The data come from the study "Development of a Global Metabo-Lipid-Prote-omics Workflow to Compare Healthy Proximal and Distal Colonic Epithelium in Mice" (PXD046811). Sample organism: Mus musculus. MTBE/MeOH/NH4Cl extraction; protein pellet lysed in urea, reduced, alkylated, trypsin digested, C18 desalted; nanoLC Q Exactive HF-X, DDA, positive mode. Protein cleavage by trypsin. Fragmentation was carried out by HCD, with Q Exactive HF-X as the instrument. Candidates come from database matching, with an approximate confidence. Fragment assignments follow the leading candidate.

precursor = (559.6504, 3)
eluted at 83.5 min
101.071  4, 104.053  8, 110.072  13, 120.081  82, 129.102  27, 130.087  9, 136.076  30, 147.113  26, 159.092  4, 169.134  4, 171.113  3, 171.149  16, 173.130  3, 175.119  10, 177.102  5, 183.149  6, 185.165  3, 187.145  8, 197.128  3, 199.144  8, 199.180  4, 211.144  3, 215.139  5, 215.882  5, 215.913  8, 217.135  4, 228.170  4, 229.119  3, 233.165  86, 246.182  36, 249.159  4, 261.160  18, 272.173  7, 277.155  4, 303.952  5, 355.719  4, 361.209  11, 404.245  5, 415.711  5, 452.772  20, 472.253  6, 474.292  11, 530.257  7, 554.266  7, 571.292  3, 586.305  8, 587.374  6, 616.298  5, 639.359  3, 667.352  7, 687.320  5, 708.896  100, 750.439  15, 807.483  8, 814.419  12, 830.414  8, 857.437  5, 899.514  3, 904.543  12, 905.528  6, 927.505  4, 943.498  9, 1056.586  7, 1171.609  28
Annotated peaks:
147.113	y_1 +K
246.182	y_2 +V
361.209	y_3 +D
474.292	y_4 +I
587.374	y_5 +L
750.439	y_6 +Y
708.896	y_12²⁺
261.160	b_2 +FI
814.419	b_7
927.505	b_8 +I
129.102	y_1-H2O
130.087	y_1-NH3
228.170	y_2-H2O
233.165	a_2
899.514	a_8
171.113	int GI
183.149	int IP-CO
211.144	int IP
229.119	int ID
249.159	int IY-CO
277.155	int IY
554.266	int PRENG
667.352	int PRENGI
120.081	imm. F
136.076	imm. Y
First choice: FIPRENGIYLIDVK
Assignment confidence: confident, 99%
Other contenders: none
Chemical formula: C79H125N19O21
Mass error: -0.2 ppm
Intensity explained: 65%
Backbone bonds with an ion: 8 of 13
Measured neutral mass: 1675.929 Da
Stretches of unproven order: F1-I2, P3-G7